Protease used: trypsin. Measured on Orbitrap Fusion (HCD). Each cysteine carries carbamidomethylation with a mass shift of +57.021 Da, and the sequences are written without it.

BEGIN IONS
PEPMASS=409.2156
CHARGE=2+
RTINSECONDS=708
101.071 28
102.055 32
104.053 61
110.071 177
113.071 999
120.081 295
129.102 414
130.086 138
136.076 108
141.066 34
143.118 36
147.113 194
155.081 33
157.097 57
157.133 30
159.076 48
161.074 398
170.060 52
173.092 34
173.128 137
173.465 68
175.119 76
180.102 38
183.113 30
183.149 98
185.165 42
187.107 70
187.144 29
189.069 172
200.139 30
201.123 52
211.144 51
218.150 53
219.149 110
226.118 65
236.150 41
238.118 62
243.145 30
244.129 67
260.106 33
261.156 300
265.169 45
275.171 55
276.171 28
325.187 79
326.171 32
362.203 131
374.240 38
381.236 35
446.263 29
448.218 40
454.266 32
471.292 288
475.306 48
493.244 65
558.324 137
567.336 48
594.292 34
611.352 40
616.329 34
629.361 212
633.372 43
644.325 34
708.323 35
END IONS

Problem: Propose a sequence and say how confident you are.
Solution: GMASPINK, probability 99%

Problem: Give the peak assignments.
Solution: {"immonium M": 104.05, "y1-H2O": 129.10, "y1-NH3": 130.09, "y1": 147.11, "a2": 161.07, "b2": 189.07, "y4++": 236.15, "y2-H2O": 243.15, "y2-NH3": 244.13, "b3": 260.11, "y2": 261.16, "int PIN": 325.19, "y3": 374.24, "y4-NH3": 454.27, "y4": 471.29, "y5": 558.32, "y6-H2O": 611.35, "y6": 629.36}

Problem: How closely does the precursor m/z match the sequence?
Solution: +0.3 ppm, based on a calculated m/z of 409.2155.

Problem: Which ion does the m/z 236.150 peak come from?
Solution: The peak at m/z 236.150 is assigned to y4++, which represents the last 4 residues (PINK), charge 2+.

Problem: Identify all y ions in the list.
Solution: y1, y2, y3, y4, y5 and y6.

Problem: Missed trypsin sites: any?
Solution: No, none.